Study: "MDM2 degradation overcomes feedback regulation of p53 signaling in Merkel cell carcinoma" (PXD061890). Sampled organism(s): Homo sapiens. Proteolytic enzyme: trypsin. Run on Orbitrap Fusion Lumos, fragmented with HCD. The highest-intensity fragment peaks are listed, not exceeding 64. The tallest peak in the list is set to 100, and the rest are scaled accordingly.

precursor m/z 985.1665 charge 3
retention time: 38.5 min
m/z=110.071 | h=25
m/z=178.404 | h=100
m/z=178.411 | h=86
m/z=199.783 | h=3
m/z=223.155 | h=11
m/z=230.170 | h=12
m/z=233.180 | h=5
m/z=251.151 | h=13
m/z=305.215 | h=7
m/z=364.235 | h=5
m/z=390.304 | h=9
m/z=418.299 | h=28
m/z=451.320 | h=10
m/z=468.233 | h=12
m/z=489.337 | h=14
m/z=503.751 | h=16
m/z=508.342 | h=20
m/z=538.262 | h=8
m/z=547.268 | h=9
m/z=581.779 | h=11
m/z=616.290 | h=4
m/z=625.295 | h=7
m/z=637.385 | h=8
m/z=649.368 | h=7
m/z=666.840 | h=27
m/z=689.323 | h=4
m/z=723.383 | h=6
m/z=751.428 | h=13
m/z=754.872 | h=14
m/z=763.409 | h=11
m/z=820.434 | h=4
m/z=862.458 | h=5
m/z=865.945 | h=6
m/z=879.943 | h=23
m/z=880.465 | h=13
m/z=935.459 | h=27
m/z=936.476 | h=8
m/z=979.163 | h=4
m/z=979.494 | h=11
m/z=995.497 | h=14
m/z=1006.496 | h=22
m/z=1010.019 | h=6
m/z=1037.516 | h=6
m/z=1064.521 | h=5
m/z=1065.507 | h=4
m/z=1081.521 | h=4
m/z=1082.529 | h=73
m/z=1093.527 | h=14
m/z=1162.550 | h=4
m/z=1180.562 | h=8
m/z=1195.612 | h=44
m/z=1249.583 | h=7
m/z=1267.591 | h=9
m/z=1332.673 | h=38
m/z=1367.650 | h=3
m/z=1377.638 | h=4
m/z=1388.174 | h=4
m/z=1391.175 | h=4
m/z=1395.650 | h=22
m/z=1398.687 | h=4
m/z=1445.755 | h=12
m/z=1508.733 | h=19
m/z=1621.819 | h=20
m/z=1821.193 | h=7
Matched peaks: y7+ at 1082.529 | y8+ at 1195.612 | y9+ at 1332.673 | b1+ at 418.299 | b6+ at 935.459 | y9++ at 666.840 | H immonium at 110.071 | b14++ at 879.943 | b7+ at 1006.496 | b11+ at 1395.650 | y2+ at 508.342 | b13+ at 1621.819 | b12+ at 1508.733 | b2+ at 489.337 | b8+ at 1093.527 | y6+ at 995.497 | y4+ at 751.428 | y5+ at 880.465 | int IH at 251.151 | y10+ at 1445.755 | int IH-CO at 223.155 | precursor-NH3+++ at 979.494 | b4+ at 763.409 | y1+ at 451.320 | b10+ at 1267.591 | a1+ at 390.304 | y3+ at 637.385 | b9+ at 1180.562 | b15++ at 936.476 | whole tag at 305.215 | b10-H2O+ at 1249.583 | b3+ at 649.368 | b17++ at 1037.516 | y10++ at 723.383 | y16++ at 1010.019 | y5-H2O+ at 862.458 | int IIH at 364.235 | y7-H2O+ at 1064.521 | b5+ at 820.434 | b11-H2O+ at 1377.638 | y7-NH3+ at 1065.507 | b9-H2O+ at 1162.550 | precursor-H2O+++ at 979.163 | a11+ at 1367.650
Proposed peptide: [TMTpro]-IAC[Carbamidomethyl]NGDASSSQIIHISDENEGK[TMTpro], near certain
Molecular formula: C110[13C]14H203N31[15N]4O45S
Calculated mass: 2952.4744 Da
Mass error: +1.1 ppm
Cleavages seen: 21 of 21
Taxon: Homo sapiens
Residues whose order the peaks leave open: none